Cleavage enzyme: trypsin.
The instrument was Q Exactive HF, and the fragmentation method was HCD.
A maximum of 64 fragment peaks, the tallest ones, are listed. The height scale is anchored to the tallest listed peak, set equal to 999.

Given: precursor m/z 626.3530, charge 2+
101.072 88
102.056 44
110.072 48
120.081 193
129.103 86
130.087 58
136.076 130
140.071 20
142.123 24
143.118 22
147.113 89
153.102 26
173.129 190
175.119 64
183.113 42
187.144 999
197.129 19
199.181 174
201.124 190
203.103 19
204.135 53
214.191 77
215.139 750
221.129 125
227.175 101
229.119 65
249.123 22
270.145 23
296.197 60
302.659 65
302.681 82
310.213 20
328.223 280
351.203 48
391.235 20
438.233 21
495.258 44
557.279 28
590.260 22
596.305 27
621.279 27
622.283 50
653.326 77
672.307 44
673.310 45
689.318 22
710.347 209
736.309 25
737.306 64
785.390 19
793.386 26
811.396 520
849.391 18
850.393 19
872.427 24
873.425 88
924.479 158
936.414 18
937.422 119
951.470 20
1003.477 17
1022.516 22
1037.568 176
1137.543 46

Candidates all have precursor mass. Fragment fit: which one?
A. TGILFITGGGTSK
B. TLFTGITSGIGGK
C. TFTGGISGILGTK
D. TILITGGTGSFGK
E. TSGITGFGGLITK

TILITGGTGSFGK, candidate D. Matched ions (b and y): 1 for A, 4 for B, 2 for C, 13 for D and 1 for E.

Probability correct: 99%
What each peak is:
  120.081 imm F
  129.103 y1-H2O
  130.087 y1-NH3
  147.113 y1
  187.144 a2
  197.129 b2-H2O
  199.181 internal IL-CO
  204.135 y2
  215.139 b2
  227.175 internal IL
  310.213 b3-H2O
  328.223 b3
  351.203 y3
  438.233 y4
  495.258 y5
  596.305 y6
  653.326 y7
  710.347 y8
  793.386 y9-H2O
  811.396 y9
  924.479 y10
  1037.568 y11